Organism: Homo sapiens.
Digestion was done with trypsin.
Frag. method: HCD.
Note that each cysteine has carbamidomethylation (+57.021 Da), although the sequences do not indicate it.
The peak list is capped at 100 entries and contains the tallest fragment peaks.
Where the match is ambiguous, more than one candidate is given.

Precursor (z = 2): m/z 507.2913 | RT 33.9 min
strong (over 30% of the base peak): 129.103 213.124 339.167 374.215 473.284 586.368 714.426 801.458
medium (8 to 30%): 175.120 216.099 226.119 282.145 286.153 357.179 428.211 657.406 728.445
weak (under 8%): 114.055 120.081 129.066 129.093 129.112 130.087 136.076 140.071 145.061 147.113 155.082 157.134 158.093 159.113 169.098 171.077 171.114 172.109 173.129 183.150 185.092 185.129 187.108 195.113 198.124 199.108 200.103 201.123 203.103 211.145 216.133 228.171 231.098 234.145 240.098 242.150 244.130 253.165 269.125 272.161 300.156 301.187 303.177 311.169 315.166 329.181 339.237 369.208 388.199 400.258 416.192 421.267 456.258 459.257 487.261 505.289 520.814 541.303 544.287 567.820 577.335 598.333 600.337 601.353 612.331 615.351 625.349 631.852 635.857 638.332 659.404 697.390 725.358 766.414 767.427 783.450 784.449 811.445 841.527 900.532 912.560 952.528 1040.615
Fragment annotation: [(175.120, "y(1)"), (303.177, "y(2)"), (374.215, "y(3)"), (473.284, "y(4)"), (586.368, "y(5)"), (657.406, "y(6)"), (714.426, "y(7)"), (801.458, "y(8)"), (900.532, "y(9)"), (114.055, "b(1)"), (213.124, "b(2)"), (300.156, "b(3)"), (357.179, "b(4)"), (428.211, "b(5)"), (541.303, "b(6)"), (158.093, "y(1)-NH3"), (286.153, "y(2)-NH3"), (456.258, "y(4)-NH3"), (783.450, "y(8)-H2O"), (195.113, "b(2)-H2O"), (282.145, "b(3)-H2O"), (339.167, "b(4)-H2O"), (185.129, "a(2)"), (272.161, "a(3)"), (329.181, "a(4)"), (129.066, "GA internal"), (145.061, "SG internal"), (159.113, "VS-CO internal"), (169.098, "VS-H2O internal"), (171.114, "VA internal"), (172.109, "AQ-CO internal"), (187.108, "VS internal"), (200.103, "AQ internal"), (216.099, "SGA internal"), (226.119, "VSG-H2O internal"), (242.150, "GAI internal"), (244.130, "VSG internal"), (315.166, "VSGA internal"), (129.112, "R immonium")]
Top hit: (ac)-AVSGAIVAQR
Confidence in the match: 0.99
Molecular formula: C43H76N14O14 | Precursor error: +1.5 ppm | Explained intensity: 77% | Cleavages seen: 9 of 9 | Protein: Pleckstrin homology domain-containing family A member 1 (PLEKHA1, Q9HB21) | Species: Homo sapiens